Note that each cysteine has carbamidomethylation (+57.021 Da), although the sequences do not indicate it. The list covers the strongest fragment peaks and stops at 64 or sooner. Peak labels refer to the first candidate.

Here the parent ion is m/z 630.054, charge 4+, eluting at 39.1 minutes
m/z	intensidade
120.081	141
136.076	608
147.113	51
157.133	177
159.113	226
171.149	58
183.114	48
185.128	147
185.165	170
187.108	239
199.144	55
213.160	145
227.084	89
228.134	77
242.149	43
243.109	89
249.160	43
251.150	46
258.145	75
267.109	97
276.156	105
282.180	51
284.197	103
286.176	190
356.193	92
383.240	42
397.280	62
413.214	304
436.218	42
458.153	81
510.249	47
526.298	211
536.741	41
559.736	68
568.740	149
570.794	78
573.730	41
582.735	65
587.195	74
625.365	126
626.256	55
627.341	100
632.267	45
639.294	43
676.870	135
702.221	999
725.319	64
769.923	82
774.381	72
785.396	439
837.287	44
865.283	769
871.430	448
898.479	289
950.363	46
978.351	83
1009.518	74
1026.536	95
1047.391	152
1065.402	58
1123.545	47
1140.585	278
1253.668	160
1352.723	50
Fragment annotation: no ion series assigned
First choice: none found
Measured neutral mass: 2516.187 Da

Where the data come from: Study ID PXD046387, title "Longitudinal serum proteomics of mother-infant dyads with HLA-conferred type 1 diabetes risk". The specimen is from Homo sapiens. Sample details: material: cord blood serum; clinical group: HLA-conferred type 1 diabetes risk; time: birth. Digestion of the proteins employed trypsin. Fragment spectra were generated by HCD and measured on Q Exactive HF.